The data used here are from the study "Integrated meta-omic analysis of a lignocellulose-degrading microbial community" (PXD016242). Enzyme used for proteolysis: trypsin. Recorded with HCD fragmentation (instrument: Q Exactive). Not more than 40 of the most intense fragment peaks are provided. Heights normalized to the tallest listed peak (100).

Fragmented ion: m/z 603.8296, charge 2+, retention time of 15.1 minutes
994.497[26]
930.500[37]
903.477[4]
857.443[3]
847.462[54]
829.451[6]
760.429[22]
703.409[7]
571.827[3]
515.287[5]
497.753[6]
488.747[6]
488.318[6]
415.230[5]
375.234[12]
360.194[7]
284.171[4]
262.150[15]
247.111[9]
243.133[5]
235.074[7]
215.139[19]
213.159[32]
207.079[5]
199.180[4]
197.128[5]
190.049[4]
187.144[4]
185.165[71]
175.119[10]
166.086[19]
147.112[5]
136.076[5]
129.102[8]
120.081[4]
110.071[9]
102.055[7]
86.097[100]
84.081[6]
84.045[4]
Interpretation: IVM(+15.99)SGTNIISR
Match probability: 0.99
Close rivals: none
Elemental formula: C50H91N15O17S | Calculated mass: 1205.6438 Da | Precursor mass error: +0.7 ppm | Matched intensity: 78% | Stretches of unproven order: I1-V2, T6-N7
Ion assignments: imm(L/I) at 86.097, y(1) at 175.119, a(2) at 185.165, internal-M(+15.99)S-CO at 207.079, b(2) at 213.159, internal-M(+15.99)S at 235.074, internal-VM(+15.99) at 247.111, y(2) at 262.150, b(3) at 360.194, y(3) at 375.234, y(8)-H2O(2+) at 415.230, y(4) at 488.318, y(9)-H2O(2+) at 488.747, y(9)(2+) at 497.753, p-CH4SO(2+) at 571.827, y(6) at 703.409, y(7) at 760.429, y(8)-H2O at 829.451, y(8) at 847.462, y(9)-CH4SO at 930.500, y(9) at 994.497